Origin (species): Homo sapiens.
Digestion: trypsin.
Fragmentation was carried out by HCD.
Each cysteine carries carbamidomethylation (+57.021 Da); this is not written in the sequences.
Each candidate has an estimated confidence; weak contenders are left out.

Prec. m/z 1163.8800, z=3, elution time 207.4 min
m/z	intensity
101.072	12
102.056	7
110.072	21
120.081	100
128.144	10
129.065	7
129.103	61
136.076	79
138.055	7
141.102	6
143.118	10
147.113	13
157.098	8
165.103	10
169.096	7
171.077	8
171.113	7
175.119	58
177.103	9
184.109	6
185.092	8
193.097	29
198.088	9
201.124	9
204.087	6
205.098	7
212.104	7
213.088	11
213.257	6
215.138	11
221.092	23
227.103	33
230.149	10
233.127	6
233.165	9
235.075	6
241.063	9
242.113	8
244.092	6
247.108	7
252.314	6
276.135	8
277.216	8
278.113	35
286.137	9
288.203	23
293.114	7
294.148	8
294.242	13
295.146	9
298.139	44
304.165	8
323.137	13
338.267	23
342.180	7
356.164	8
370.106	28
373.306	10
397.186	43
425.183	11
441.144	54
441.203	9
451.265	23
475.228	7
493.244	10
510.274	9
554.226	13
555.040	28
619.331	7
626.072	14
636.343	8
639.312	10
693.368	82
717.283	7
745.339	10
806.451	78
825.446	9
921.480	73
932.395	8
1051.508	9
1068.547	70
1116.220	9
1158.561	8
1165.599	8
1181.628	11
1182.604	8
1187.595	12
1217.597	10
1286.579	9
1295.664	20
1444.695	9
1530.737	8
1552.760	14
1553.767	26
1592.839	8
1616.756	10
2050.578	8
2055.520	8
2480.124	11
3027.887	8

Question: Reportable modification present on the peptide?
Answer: Yes, this peptide has oxidation on M20.

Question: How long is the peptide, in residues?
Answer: A total of 31 residues.

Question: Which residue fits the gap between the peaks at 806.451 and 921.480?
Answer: Peak-to-peak difference 115.029; matches aspartate (D), residue mass 115.027.

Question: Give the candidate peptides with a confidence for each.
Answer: GYGFIEYEKAQSSQDAVSSM[Oxidation]NLFDLGGQYLR
How sure: 98%
Runners-up: none in contention

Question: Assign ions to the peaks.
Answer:
101.072,imm. Q
102.056,imm. E
120.081,imm. F
136.076,imm. Y
143.118,internal AV-CO
171.113,internal AV
175.119,y1
177.103,internal GF-CO
193.097,a2
205.098,internal GF
221.092,b2
235.075,internal SM[Oxidation]
244.092,internal QD
278.113,b3
286.137,internal DAV
288.203,y2
293.114,internal EY
397.186,a4
425.183,b4
451.265,y3
636.343,y5
693.368,y6
806.451,y7
921.480,y8
1051.508,y9-NH3
1068.547,y9
1158.561,b10
1181.628,y10
1295.664,y11
1616.756,y14

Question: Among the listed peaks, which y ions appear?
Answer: y1, y2, y3, y5, y6, y7, y8, y9, y10, y11 and y14.